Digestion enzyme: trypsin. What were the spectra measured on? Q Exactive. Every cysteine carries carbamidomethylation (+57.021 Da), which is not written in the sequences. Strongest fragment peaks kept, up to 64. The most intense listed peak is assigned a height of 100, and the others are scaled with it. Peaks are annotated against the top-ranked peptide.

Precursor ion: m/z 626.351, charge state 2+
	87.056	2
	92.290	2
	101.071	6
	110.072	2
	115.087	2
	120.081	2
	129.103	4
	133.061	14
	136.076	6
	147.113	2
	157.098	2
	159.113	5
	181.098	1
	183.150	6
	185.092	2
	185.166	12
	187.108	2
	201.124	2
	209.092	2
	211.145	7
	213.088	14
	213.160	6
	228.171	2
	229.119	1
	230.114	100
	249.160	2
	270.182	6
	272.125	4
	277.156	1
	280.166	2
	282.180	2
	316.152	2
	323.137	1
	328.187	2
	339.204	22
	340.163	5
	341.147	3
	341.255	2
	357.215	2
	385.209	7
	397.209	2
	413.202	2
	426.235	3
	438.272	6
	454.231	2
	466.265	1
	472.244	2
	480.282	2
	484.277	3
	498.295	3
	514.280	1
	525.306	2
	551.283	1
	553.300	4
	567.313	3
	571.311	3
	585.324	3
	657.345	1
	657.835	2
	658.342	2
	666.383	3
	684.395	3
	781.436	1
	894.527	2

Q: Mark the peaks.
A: 133.061 y1 +N, 230.114 y2 +P, 213.160 b2 +VI, 270.182 b3 +G, 484.277 b5 +VD, 684.395 b7 +LS, 894.527 b9 +PI, 213.088 y2-NH3, 340.163 y3-H2O, 341.147 y3-NH3, 454.231 y4-NH3, 551.283 y5-NH3, 466.265 b5-H2O, 666.383 b7-H2O, 185.166 a2, 129.103 int GV-CO, 157.098 int GV, 183.150 int PI-CO, 185.092 int SP, 201.124 int LS, 211.145 int PI, 229.119 int DL, 272.125 int GVD, 316.152 int DLS, 328.187 int VDL, 339.204 int PIQ, 385.209 int IGVD, 413.202 int DLSP, 426.235 int SPIQ, 87.056 Imm-N, 101.071 Imm-Q

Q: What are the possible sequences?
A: {"VIGVDLSPIQPN": "95%"}